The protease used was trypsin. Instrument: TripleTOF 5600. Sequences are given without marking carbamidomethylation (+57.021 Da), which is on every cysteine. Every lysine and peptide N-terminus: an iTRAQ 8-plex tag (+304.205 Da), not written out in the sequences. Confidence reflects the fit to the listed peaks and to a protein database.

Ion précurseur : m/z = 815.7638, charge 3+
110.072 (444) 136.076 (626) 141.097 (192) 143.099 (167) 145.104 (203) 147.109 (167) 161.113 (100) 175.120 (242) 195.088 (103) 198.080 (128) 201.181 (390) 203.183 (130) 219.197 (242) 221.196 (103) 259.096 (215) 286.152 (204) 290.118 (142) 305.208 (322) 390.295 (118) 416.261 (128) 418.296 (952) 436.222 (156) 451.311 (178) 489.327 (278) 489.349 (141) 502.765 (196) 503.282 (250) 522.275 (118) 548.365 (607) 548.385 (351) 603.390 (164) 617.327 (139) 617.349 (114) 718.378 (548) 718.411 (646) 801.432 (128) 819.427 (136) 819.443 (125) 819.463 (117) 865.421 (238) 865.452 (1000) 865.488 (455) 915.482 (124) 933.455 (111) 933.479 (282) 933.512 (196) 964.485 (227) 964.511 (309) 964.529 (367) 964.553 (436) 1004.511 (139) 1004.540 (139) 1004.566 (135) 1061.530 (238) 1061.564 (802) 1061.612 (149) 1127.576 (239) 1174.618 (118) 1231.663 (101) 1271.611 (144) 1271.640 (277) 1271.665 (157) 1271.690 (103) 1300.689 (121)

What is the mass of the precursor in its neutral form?
2444.270 Da, found by subtracting 1.00728 from the m/z and multiplying the difference by 3.

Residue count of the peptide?
Its length is 20 residues.

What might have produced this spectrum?
IANDTNAGLGSYVFTNSIQR, 99%

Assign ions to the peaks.
136.076 Imm-Y; 175.120 y1; 286.152 y2-NH3; 390.295 a1; 416.261 y3; 418.296 b1; 489.327 b2; 617.327 y5; 718.378 y6; 718.411 b4; 801.432 b5-H2O; 819.443 b5; 865.452 y7; 915.482 b6-H2O; 933.479 b6; 964.529 y8; 1004.540 b7; 1061.564 b8; 1127.576 y9; 1174.618 b9; 1231.663 b10; 1271.640 y11; 1300.689 b11-H2O

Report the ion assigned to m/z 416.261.
The ion y3 accounts for m/z 416.261: the last 3 residues (IQR), charge 1+.

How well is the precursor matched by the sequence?
That is an error of +3.8 ppm, since the calculated m/z is 815.7607.

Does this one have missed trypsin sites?
No site was missed.